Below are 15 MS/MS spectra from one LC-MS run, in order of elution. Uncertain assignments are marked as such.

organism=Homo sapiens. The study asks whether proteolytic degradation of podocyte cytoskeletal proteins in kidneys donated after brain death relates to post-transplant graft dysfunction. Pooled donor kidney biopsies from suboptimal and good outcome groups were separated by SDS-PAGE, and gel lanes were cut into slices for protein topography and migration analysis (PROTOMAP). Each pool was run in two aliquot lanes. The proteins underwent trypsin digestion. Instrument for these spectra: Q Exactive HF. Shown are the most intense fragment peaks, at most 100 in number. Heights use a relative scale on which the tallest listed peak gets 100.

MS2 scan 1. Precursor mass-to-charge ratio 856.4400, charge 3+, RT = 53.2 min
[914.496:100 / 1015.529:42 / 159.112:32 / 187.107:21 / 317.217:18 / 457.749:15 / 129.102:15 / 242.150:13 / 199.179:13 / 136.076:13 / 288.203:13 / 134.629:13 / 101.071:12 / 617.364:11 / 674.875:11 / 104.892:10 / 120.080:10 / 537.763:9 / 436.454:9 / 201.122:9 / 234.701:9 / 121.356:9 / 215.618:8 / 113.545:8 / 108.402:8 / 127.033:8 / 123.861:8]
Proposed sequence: SVLQYNSAMKNDTVTPAELSELR via the M+1 peak (prob. 50%)
Neutral mass: 2566.298 Da (M+1 peak)
Identified fragments: Q immonium at 101.071 | Y immonium at 136.076 | a2 at 159.112 | b2 at 187.107 | internal TV at 201.122 | internal LQ at 242.150 | y2 at 288.203 | y8^2 at 457.749 | y5 at 617.364 | y8 at 914.496 | y9 at 1015.529

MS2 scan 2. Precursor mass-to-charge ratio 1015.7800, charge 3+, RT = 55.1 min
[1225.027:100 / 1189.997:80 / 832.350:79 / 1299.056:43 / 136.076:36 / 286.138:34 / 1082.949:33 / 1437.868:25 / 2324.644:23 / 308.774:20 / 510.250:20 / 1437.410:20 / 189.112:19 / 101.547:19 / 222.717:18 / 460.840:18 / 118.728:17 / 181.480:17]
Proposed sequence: GDLYFAN[Deamidated]VEEKDSRNDYC[Carbamidomethyl]C[Carbamidomethyl]FAAFPR (prob. 40%); GDLYFANVEEKDSRNDYC[Carbamidomethyl]C[Carbamidomethyl]FAAFPR via the M+1 peak (prob. 20%)
Either deamidation, or the instrument picked a heavier isotope.
Neutral mass: 3044.318 Da
Identified fragments, taking the likeliest candidate: Y immonium at 136.076 | b3 at 286.138 | y13^2 at 832.350 | y17^2 at 1082.949 | y19^2 at 1189.997 | y21^2 at 1299.056

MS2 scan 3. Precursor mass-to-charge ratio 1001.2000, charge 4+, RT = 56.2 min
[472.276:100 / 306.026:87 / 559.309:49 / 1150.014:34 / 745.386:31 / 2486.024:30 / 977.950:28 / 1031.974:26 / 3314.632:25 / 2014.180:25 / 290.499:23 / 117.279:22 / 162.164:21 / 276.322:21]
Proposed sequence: RTETSLPETEVDHNMDVNTEEDDDGELALWSPEVK via the M+1 peak (prob. 55%); RTETSLPETEVDHNMDVN[Deamidated]TEEDDDGELALWSPEVK (prob. 5%)
Either deamidation, or the instrument picked a heavier isotope.
Neutral mass: 4000.771 Da (M+1 peak)
Identified fragments, taking the likeliest candidate: y4 at 472.276 | y5 at 559.309 | y6 at 745.386 | b17^2 at 977.950 | b20^2 at 1150.014

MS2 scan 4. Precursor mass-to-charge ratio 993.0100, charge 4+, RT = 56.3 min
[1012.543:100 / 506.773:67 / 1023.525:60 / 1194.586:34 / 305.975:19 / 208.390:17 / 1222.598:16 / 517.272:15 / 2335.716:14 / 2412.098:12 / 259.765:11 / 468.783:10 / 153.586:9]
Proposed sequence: DSVASSSHIAQEASPRPLLVPDEGPTALEPPTSIPSASR via the M+2 peak (prob. 60%)
Neutral mass: 3968.011 Da (M+2 peak)
Identified fragments: y10^2 at 506.773 | y5 at 517.272 | y10 at 1012.543 | b20^2 at 1023.525 | b24^2 at 1222.598

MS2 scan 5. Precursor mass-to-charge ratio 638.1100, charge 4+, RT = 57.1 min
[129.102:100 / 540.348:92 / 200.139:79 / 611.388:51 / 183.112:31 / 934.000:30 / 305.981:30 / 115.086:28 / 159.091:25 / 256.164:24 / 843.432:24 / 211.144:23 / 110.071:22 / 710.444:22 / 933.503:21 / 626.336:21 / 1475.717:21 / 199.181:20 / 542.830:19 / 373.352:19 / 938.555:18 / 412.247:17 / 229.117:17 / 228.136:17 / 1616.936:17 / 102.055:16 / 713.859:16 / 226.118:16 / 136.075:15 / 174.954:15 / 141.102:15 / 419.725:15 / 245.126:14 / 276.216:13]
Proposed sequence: AAILWKPGAPFSIEEVEVAPPKAK via the M+1 peak (prob. 90%)
Modified residues: none | Calculated mass: 2547.4101 Da | Share of listed intensity explained: 57% | Organism: Homo sapiens | Neutral mass: 2548.411 Da (M+1 peak) | Residues whose order the peaks leave open: A1-I3, L4-K6, P7-E15, V16-E17, P20-K24
Identified fragments: E immonium at 102.055 | a2 at 115.086 | y1-18 at 129.102 | W immonium at 159.091 | y2-18 at 200.139 | internal PGA at 226.118 | b3 at 256.164 | y5 at 540.348 | y6 at 611.388 | y7 at 710.444 | y18^2 at 933.503 | y18^2 iso1 at 934.000 | y9 at 938.555

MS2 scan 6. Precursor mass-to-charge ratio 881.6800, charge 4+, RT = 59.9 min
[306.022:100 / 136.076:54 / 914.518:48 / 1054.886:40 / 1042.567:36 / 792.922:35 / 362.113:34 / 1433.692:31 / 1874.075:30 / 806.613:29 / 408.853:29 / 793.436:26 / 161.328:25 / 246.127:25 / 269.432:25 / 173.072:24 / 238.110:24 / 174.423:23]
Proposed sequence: NSC[Carbamidomethyl]ISEEERDAYEELLTQAEIQGNINKVNR via the M+1 peak (prob. 60%)
Neutral mass: 3522.691 Da (M+1 peak)
Identified fragments: Y immonium at 136.076 | b3 at 362.113 | y14^2 at 792.922 | y8 at 914.518 | y9 at 1042.567

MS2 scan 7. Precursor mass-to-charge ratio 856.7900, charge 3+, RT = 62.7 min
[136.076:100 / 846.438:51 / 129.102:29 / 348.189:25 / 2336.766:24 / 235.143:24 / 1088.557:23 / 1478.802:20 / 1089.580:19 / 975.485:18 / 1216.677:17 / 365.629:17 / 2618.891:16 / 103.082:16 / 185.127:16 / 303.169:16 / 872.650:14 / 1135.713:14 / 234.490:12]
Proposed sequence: LAYVWNNDIYVKIEPNLPSYR via the M+1 peak (prob. 80%); LAYVWNN[Deamidated]DIYVKIEPNLPSYR (prob. 5%)
Either deamidation, or the instrument picked a heavier isotope.
Organism: Homo sapiens | Neutral mass: 2567.348 Da (M+1 peak)
Identified fragments, taking the likeliest candidate: Y immonium at 136.076 | b2 at 185.127 | b3 at 348.189 | y7 at 846.438 | y8 at 975.485 | y9 at 1088.557 | y10 at 1216.677 | y12 at 1478.802

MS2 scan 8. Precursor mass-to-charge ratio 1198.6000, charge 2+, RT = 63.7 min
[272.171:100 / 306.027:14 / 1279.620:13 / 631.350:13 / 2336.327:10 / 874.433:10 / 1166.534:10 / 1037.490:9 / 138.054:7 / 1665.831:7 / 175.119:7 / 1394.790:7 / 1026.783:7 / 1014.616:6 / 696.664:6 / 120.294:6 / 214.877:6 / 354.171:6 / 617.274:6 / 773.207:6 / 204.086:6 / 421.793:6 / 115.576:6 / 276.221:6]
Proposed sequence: KNQMDIATTLLEYGADANAVTR via the M+1 peak (prob. 90%)
Modified residues: none | Calculated mass: 2394.1849 Da | Share of listed intensity explained: 29% | Organism: Homo sapiens | Neutral mass: 2395.185 Da (M+1 peak) | Residues whose order the peaks leave open: K1-D5, A7-L10, G14-D16, A17-T21
Identified fragments: y1 at 175.119 | b3-17 at 354.171 | b5 at 617.274 | y6 at 631.350 | y9 at 874.433 | y10 at 1037.490 | y11 at 1166.534 | y12 at 1279.620 | y16 at 1665.831

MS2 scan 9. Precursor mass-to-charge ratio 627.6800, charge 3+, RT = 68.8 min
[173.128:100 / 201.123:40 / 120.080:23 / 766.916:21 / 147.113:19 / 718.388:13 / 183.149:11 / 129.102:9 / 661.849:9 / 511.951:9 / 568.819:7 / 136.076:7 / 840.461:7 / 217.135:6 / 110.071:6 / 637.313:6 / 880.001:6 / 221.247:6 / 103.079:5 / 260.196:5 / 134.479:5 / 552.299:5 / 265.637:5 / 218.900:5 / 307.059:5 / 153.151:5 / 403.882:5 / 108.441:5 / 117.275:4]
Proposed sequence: TVFPLADVSRIEEYLK via the M+1 peak (prob. 99%)
Modified residues: none | Calculated mass: 1879.0091 Da | Share of listed intensity explained: 74% | Organism: Homo sapiens | Neutral mass: 1880.018 Da (M+1 peak) | Residues whose order the peaks leave open: T1-V2, A6-D7, V8-E12, E13-Y14
Identified fragments: F immonium at 120.080 | y1-18 at 129.102 | Y immonium at 136.076 | y1 at 147.113 | a2 at 173.128 | b2 at 201.123 | y2 at 260.196 | y4 at 552.299 | y9^2 at 568.819 | y11^2 at 661.849 | y12^2 at 718.388 | y13^2 at 766.916 | y14^2 at 840.461

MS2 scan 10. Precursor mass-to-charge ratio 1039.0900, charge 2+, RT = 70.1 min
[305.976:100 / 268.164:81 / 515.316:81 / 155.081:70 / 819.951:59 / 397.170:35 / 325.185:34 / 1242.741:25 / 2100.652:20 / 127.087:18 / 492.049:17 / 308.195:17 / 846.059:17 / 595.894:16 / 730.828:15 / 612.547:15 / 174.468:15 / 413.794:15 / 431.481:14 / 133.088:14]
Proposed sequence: GPLIGPPSDPVTFAIVPTGIK via the M+1 peak (prob. 90%)
Modified residues: none | Calculated mass: 2075.1667 Da | Share of listed intensity explained: 54% | Organism: Homo sapiens | Neutral mass: 2076.165 Da (M+1 peak) | Residues whose order the peaks leave open: G1-P2, I4-G5, P6-D9, P10-V16, P17-K21
Identified fragments: a2 at 127.087 | b2 at 155.081 | b3 at 268.164 | internal PPSD at 397.170 | y5 at 515.316 | y16^2 at 819.951 | y12 at 1242.741

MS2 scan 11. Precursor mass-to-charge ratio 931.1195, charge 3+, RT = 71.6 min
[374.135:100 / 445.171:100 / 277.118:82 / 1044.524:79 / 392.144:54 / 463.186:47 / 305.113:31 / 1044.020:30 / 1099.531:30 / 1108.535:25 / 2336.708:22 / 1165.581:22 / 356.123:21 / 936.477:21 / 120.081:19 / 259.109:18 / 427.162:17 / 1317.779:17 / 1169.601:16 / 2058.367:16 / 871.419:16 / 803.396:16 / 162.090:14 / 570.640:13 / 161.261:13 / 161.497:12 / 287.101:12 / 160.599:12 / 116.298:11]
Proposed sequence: [Acetyl]-DFSALESQLQDTQELLQEENRQK (prob. 40%)
Neutral mass: 2790.337 Da
Identified fragments: F immonium at 120.081 | a2 at 277.118 | b2-18 at 287.101 | b2 at 305.113 | b3-18 at 374.135 | b3 at 392.144 | b4-18 at 445.171 | b4 at 463.186 | y6 at 803.396 | y14-17^2 at 871.419 | y15^2 at 936.477 | y17^2 at 1044.020 | y8 at 1044.524 | y18-18^2 at 1099.531 | y18^2 at 1108.535

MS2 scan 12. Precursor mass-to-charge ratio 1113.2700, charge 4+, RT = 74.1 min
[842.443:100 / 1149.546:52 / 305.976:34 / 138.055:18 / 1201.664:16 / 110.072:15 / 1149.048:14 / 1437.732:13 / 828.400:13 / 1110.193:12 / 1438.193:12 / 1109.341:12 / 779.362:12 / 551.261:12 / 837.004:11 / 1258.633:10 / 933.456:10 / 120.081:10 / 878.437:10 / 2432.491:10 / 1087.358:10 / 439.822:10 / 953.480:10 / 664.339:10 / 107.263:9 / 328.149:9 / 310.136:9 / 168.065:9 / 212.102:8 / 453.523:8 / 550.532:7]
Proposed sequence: IEDKNEVLDQFMDSMQLDPETVDNLDAYSHIPPQLMEK via the M+2 peak (prob. 30%); IEDKNEVLDQFMDSMQLDPETVDN[Deamidated]LDAYSHIPPQLMEK via the M+1 peak (prob. 20%)
Either deamidation, or the instrument picked a heavier isotope.
Neutral mass: 4449.051 Da (M+2 peak)
Identified fragments, taking the likeliest candidate: H immonium at 110.072 | F immonium at 120.081 | internal PET at 328.149 | b7 at 828.400 | y7 at 842.443 | y15^2 at 878.437 | y20^2 at 1149.048 | y20^2 iso1 at 1149.546

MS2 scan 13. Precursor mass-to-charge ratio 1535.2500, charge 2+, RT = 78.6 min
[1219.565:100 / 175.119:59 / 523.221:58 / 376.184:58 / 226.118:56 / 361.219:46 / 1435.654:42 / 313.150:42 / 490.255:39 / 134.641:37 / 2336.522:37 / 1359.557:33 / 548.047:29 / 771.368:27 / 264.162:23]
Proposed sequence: FLDM[Oxidation]PQSPLFTLNLN[Deamidated]TPESWMVESVR via the M+1 peak (prob. 70%); FLDM[Oxidation]PQSPLFTLNLNTPESWMVESVR via the M+2 peak (prob. 15%)
Either deamidation, or the instrument picked a heavier isotope.
Organism: Homo sapiens | Neutral mass: 3068.485 Da (M+1 peak)
Identified fragments, taking the likeliest candidate: y1 at 175.119 | internal PQ at 226.118 | internal PQS at 313.150 | y3 at 361.219 | b3 at 376.184 | y4 at 490.255 | b4 at 523.221 | b7-64 at 771.368 | y10 at 1219.565 | y12 at 1435.654

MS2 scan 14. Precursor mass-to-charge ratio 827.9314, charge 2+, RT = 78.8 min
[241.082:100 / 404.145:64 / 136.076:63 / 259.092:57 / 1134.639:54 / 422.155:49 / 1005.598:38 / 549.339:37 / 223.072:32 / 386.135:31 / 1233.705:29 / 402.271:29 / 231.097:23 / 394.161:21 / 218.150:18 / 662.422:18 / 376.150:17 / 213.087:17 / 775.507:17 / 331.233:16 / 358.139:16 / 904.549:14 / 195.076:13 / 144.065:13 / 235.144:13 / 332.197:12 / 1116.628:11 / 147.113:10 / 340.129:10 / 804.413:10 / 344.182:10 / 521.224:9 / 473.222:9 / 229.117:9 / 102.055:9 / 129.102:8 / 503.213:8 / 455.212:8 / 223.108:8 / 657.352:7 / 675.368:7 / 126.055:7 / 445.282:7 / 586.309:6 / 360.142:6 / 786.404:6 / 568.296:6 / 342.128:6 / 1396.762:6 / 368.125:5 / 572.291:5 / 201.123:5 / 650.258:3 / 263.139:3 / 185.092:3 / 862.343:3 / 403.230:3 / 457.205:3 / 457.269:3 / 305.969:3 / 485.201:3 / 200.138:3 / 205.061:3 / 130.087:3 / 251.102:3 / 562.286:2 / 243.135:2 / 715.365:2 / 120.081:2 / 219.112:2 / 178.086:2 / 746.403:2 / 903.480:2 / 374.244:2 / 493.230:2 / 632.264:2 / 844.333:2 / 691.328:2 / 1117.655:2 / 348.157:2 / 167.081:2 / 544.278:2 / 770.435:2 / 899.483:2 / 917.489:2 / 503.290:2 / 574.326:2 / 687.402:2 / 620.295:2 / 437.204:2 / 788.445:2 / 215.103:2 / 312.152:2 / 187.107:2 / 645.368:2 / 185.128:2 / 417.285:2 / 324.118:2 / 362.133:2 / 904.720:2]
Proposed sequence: [Acetyl]-ESYVETELIFALAK (prob. 85%)
Modified residues: acetylation on the N-terminus | Calculated mass: 1653.8502 Da | Share of listed intensity explained: 75% | Organism: Homo sapiens | Neutral mass: 1653.848 Da | Residues whose order the peaks leave open: E1-S2
Identified fragments: E immonium at 102.055 | F immonium at 120.081 | y1-18 at 129.102 | y1-17 at 130.087 | Y immonium at 136.076 | a1 at 144.065 | y1 at 147.113 | internal AL at 185.128 | y2-18 at 200.138 | y2-17 at 201.123 | y2 at 218.150 | internal FA at 219.112 | internal SY-28 at 223.108 | internal VE at 229.117 | a2 at 231.097 | internal YV-28 at 235.144 | b2-18 at 241.082 | internal EL at 243.135 | internal SY at 251.102 | b2 at 259.092 | internal YV at 263.139 | y3 at 331.233 | internal IFA at 332.197 | internal ETE-18 at 342.128 | internal TEL at 344.182 | internal ETE at 360.142 | internal LIF at 374.244 | a3 at 394.161 | y4 at 402.271 | b3-18 at 404.145 | b3 at 422.155 | internal LIFA at 445.282 | internal ETEL at 473.222 | a4 at 493.230 | b4-18 at 503.213 | internal ELIF at 503.290 | b4 at 521.224 | y5 at 549.339 | y6 at 662.422 | y7 at 775.507 | b7-18 at 862.343 | y8 at 904.549 | y9 at 1005.598 | y10-18 at 1116.628 | y10 at 1134.639 | y11 at 1233.705 | y12 at 1396.762

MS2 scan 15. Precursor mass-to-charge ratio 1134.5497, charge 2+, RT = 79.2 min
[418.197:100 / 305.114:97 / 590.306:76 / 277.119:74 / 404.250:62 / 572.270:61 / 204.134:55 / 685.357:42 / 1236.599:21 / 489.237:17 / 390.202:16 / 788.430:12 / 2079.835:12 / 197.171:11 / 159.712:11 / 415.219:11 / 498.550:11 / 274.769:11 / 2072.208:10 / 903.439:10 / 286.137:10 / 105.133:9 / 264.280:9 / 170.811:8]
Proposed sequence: [Acetyl]-DFIATLEAEAFDDVVGETVGK (prob. 40%)
Neutral mass: 2267.085 Da
Identified fragments: y2 at 204.134 | a2 at 277.119 | internal VGE at 286.137 | b2 at 305.114 | a3 at 390.202 | y4 at 404.250 | internal ATLE at 415.219 | b3 at 418.197 | b4 at 489.237 | b5-18 at 572.270 | y6 at 590.306 | b6-18 at 685.357 | b8 at 903.439 | y12 at 1236.599